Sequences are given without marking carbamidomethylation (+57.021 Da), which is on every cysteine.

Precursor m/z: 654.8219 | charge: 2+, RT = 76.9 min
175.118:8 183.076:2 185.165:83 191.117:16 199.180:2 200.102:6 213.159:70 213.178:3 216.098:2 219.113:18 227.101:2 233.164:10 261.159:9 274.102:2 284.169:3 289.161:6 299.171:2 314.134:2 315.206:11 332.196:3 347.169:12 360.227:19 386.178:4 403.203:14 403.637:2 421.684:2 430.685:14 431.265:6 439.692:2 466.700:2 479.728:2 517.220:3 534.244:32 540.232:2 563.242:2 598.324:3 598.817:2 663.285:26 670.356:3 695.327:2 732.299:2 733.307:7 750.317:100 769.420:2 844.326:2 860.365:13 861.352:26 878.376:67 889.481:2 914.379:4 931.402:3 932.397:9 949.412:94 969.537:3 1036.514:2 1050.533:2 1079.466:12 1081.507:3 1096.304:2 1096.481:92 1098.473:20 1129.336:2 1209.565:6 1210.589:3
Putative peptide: VLFAQSEMNNR
Confidence in the match: 0.99
PTMs: none
Calculated mass: 1307.6292 Da
Error: +0.0 ppm
Explained intensity: 86%
Cleavages seen: 10 of 10
Protein match: DNA gyrase subunit A (gyrA, A0A150WQX8)
Taxon: Bdellovibrio bacteriovorus
Peak labels:
m/z 175.118: y_1
m/z 289.161: y_2
m/z 403.203: y_3
m/z 534.244: y_4
m/z 663.285: y_5
m/z 750.317: y_6
m/z 878.376: y_7
m/z 439.692: y_7 2+
m/z 949.412: y_8
m/z 1096.481: y_9
m/z 1209.565: y_10
m/z 213.159: b_2
m/z 360.227: b_3
m/z 431.265: b_4
m/z 386.178: y_3-NH3
m/z 517.220: y_4-NH3
m/z 860.365: y_7-H2O
m/z 861.352: y_7-NH3
m/z 430.685: y_7-H2O 2+
m/z 931.402: y_8-H2O
m/z 466.700: y_8-NH3 2+
m/z 540.232: y_9-NH3 2+
m/z 185.165: a_2
m/z 191.117: int FA-CO
m/z 200.102: int AQ
m/z 216.098: int QS
m/z 219.113: int FA
m/z 233.164: int LF-CO
m/z 261.159: int LF
m/z 332.196: int LFA
m/z 347.169: int FAQ

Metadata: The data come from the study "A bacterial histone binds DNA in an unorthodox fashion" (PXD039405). Protein digestion was performed with trypsin. The peptide ions were fragmented by HCD.